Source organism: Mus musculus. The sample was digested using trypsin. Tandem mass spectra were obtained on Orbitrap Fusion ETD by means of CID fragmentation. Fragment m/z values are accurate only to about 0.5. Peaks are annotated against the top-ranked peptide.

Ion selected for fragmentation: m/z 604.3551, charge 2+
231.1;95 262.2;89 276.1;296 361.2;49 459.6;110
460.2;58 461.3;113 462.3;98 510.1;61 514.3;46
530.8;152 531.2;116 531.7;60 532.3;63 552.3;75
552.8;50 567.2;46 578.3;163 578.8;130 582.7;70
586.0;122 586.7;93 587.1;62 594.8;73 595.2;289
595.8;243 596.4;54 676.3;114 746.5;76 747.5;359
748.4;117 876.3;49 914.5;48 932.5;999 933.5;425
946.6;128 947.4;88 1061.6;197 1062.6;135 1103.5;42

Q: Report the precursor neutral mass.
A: 1206.696 Da, obtained as 2 × (m/z − 1.00728).

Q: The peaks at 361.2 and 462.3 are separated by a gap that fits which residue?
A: Taking the difference yields 101.1, in agreement with threonine (T), residue mass 101.0.

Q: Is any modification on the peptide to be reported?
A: Modifications to report: none.

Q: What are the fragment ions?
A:
| m/z | ion |
|---|---|
| 262.2 | y2+ +DK |
| 361.2 | y3+ +V |
| 462.3 | y4+ +T |
| 676.3 | y6+ +TL |
| 747.5 | y7+ +A |
| 932.5 | y9+ +GK |
| 530.8 | y10++ +K |
| 276.1 | b2+ +FK |
| 461.3 | b4+ +GK |
| 746.5 | b7+ +ATL |
| 946.6 | b9+ +TV |
| 1061.6 | b10+ +D |
| 914.5 | y9-H2O+ |
| 514.3 | b5-H2O+ |
| 595.2 | precursor-H2O++ |
| 748.4 | y7+ isotope |
| 933.5 | y9+ isotope |
| 947.4 | b9+ isotope |
| 1062.6 | b10+ isotope |

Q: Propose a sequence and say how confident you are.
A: FKGKATLTVDK (confident, 99%)

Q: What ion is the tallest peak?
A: Peak at m/z 932.5, assigned y9+: the last 9 residues (GKATLTVDK), charge 1+.

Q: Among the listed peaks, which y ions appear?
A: y2, y3, y4, y6, y7, y9 and y10.

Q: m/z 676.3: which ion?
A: m/z: 676.3 | Ion: y6+ | Description: the last 6 residues (TLTVDK), charge 1+

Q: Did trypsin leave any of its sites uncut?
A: Missed sites: 2, after K2 and K4.